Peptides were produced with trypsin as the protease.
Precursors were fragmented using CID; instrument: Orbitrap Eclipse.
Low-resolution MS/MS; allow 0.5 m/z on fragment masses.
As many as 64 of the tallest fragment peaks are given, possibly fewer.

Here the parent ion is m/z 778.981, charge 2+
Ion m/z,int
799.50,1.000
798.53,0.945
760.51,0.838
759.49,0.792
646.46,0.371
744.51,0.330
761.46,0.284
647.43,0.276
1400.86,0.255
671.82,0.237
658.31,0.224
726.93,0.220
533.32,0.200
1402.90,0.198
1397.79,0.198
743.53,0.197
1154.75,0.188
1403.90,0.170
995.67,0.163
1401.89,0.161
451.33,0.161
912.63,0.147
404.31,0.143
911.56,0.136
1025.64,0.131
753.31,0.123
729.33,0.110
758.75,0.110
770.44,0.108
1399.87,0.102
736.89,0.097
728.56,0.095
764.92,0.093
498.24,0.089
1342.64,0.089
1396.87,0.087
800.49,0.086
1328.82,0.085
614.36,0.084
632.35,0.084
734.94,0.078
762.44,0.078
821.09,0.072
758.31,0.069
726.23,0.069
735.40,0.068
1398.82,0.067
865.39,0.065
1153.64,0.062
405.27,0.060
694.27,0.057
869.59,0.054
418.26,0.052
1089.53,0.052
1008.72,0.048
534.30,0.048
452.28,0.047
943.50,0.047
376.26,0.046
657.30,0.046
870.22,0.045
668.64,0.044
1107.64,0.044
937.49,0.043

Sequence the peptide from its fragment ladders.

The precursor appears at m/z 778.981 with charge 2+; its neutral mass is 1555.947 Da.

For the y series, read from the C-terminus and start from water plus a proton (19.018):
y1 451.33: +432.31 = K(+304.21)
y2 614.36: +163.03 = Y
y4 798.53: +184.17 = possibly A + L/I, or P + S
y5 911.56: +113.03 = L/I
y7 1153.64: +242.08 = possibly E + L/I, or N + Q
MH+ exceeds the last y ion by 403.31, corresponding to V with the terminal +304.21

From the N-terminus, the b series, with one proton (1.007) as its origin:
b1 404.31: +403.30 = V with the terminal +304.21
b2 533.32: +129.01 = E
b3 646.46: +113.14 = L/I
b4 759.49: +113.03 = L/I
b6 943.50: +184.01 = possibly A + L/I, or P + S
The gap from the last b ion to the whole peptide (MH+, less water) is 595.44, which corresponds to possibly K(+304.21) + Y

Result: [TMTpro]-VELL<gap 184.01>YK[TMTpro], incomplete where a mass is shown. Mass does not tell L from I, so L stands for either.

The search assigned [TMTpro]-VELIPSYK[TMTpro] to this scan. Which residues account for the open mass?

184.01: PS, 184.085 by calculation
The peptide's calculated mass is 1555.947 Da.

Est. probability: 99%
Marked peaks: 376.26 a1 | 404.31 b1 | 451.33 y1 | 452.28 y1 13C | 533.32 b2 | 534.30 b2 13C | 614.36 y2 | 646.46 b3 | 759.49 b4 | 798.53 y4 | 911.56 y5 | 943.50 b6 | 1153.64 y7